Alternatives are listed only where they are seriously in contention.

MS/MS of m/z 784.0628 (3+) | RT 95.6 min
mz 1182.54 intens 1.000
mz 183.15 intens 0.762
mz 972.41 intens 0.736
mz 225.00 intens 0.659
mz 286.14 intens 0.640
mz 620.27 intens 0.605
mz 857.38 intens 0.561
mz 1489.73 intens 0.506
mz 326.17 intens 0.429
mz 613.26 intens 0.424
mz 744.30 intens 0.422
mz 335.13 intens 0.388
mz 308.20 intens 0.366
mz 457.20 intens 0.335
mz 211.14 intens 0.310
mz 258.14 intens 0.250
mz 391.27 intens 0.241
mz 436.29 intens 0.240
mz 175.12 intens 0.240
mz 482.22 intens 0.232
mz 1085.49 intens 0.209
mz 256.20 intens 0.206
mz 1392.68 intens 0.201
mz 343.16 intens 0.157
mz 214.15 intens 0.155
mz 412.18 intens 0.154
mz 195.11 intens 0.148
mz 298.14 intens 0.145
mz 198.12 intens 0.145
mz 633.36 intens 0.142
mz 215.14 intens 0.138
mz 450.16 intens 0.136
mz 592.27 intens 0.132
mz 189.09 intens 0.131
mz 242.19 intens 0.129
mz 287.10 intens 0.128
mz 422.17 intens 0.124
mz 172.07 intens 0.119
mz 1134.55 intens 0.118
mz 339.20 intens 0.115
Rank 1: [Carbamidomethyl]-LDGNYLKPPIPLDLMMC[Carbamidomethyl]FR
Match probability: 75%
Also possible: nothing close
Ion assignments:
mz 1182.54 intens 1.000 <y9>
mz 183.15 intens 0.762 <internal PI-CO>
mz 972.41 intens 0.736 <y7>
mz 225.00 intens 0.659 <?>
mz 286.14 intens 0.640 <b2>
mz 620.27 intens 0.605 <b5>
mz 857.38 intens 0.561 <y6>
mz 1489.73 intens 0.506 <y12>
mz 326.17 intens 0.429 <internal PLD>
mz 613.26 intens 0.424 <y4>
mz 744.30 intens 0.422 <y5>
mz 335.13 intens 0.388 <internal GNY>
mz 308.20 intens 0.366 <internal PPI>
mz 457.20 intens 0.335 <b4>
mz 211.14 intens 0.310 <internal PI>
mz 258.14 intens 0.250 <a2>
mz 391.27 intens 0.241 <?>
mz 436.29 intens 0.240 <internal LKPP>
mz 175.12 intens 0.240 <y1>
mz 482.22 intens 0.232 <y3>
mz 1085.49 intens 0.209 <y8>
mz 256.20 intens 0.206 <?>
mz 1392.68 intens 0.201 <y11>
mz 343.16 intens 0.157 <b3>
mz 214.15 intens 0.155 <?>
mz 412.18 intens 0.154 <?>
mz 195.11 intens 0.148 <internal PP>
mz 298.14 intens 0.145 <?>
mz 198.12 intens 0.145 <?>
mz 633.36 intens 0.142 <internal PPIPLD>
mz 215.14 intens 0.138 <?>
mz 450.16 intens 0.136 <internal DGNY>
mz 592.27 intens 0.132 <a5>
mz 189.09 intens 0.131 <?>
mz 242.19 intens 0.129 <internal LK>
mz 287.10 intens 0.128 <internal DGN>
mz 422.17 intens 0.124 <?>
mz 172.07 intens 0.119 <internal GN>
mz 1134.55 intens 0.118 <?>
mz 339.20 intens 0.115 <?>

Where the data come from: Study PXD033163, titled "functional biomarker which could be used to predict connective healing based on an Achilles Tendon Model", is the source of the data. The sample analysed here came from Homo sapiens. Pulverized tendon solubilized in urea/NaCl/ProteaseMAX with bead disruption, reduced, alkylated, trypsin digested overnight, C18 cleanup; C18 EASY-spray nanoLC on Ultimate 3000 with Q Exactive HF, data-dependent HCD; label-free quantification. Sample conditions: material: Achilles tendon biopsy; clinical group: acute Achilles tendon rupture; method: C18 nanoLC, Q Exactive HF, data-dependent HCD. The protease here was trypsin. Peptide fragmentation: HCD.